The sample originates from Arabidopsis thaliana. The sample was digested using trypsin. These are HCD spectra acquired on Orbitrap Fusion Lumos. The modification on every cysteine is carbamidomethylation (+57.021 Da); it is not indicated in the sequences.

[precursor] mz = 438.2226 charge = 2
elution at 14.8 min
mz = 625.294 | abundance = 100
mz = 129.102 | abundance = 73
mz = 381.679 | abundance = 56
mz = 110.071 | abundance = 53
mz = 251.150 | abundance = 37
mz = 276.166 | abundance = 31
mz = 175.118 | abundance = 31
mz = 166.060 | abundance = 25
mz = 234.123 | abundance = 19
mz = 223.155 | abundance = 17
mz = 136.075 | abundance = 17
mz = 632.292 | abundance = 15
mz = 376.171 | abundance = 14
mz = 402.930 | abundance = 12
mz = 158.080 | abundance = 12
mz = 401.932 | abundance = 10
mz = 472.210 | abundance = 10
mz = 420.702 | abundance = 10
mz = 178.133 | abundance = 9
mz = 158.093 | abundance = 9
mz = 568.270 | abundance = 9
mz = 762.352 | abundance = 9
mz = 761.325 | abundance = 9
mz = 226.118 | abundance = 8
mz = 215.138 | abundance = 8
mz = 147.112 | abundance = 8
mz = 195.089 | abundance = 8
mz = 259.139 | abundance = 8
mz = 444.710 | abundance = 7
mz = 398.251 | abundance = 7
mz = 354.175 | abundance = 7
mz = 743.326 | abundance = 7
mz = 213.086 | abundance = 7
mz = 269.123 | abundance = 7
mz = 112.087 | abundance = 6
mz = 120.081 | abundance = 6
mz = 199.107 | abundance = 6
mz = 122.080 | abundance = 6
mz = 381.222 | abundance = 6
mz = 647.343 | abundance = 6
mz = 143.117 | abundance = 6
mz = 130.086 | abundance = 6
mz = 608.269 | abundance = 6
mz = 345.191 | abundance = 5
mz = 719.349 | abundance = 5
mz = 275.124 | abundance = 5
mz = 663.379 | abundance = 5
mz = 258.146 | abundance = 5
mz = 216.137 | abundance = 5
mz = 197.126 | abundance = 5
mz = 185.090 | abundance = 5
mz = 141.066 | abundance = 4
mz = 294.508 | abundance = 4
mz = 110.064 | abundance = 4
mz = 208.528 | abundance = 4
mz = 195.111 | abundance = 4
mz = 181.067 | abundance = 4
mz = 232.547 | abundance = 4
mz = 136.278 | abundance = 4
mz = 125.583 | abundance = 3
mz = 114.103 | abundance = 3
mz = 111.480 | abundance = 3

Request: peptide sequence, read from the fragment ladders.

The precursor m/z of 438.2226 at charge 2+ translates to a neutral mass of 874.431 Da.

y ions in order from the C-terminus, measured from water plus a proton (19.018):
y1 175.118: +156.100 = R
y2 276.166: +101.048 = T
y4 568.270: +292.104 = a gap that fits E + Y (order open)
y5 625.294: +57.024 = G
y6 762.352: +137.058 = H
Step from the last y ion to MH+: 113.09 = L/I

Sequence with mass gaps: LHG[gap 292.104]TR. L stands for leucine or isoleucine, which have the same mass.

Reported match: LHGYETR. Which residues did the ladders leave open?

Gap 292.104 -> YE (292.106)
Peptide mass: 874.430 Da (calculated).

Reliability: near certain
Fragment annotation:
y1 +R	175.118
y2 +T	276.166
y4 +YE	568.270
y5 +G	625.294
y6 +H	762.352
y6++	381.679
b2 +LH	251.150
y1-NH3	158.093
y2-NH3	259.139
y5-NH3	608.269
a2	223.155
HG internal	195.089
imm H	110.071
imm R-NH3	112.087
imm Y	136.075